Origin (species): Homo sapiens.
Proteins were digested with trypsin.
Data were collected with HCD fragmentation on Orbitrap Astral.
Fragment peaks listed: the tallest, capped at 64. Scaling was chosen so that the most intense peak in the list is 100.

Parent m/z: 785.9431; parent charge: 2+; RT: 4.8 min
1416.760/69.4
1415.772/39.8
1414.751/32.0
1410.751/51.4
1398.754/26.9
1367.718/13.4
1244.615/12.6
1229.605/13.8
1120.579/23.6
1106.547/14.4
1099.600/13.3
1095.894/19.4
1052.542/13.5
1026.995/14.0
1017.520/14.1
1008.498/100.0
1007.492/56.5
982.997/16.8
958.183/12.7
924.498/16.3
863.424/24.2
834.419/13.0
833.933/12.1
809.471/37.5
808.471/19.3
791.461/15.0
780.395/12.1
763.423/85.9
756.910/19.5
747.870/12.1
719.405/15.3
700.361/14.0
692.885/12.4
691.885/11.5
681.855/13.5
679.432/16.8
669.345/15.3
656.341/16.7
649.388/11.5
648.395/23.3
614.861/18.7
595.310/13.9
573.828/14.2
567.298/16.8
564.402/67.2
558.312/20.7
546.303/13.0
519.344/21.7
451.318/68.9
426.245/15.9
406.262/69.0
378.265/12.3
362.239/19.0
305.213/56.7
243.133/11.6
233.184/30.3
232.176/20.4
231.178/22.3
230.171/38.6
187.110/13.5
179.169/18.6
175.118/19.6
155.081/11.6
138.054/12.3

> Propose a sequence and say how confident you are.
(+304.21)-TIEDEDLK(+304.21) 99%

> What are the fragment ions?
451.318 → y1
564.402 → y2
679.432 → y3
808.471 → y4
1052.542 → y6
406.262 → b1
519.344 → b2
648.395 → b3
763.423 → b4
1007.492 → b6
1120.579 → b7
791.461 → y4-NH3
378.265 → a1
305.213 → cleaved tag

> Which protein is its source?
Protein phosphatase 1H (PPM1H, Q9ULR3), residues 362 to 369.

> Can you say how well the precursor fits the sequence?
The m/z should be 785.9446 in theory, so the error is -1.9 ppm.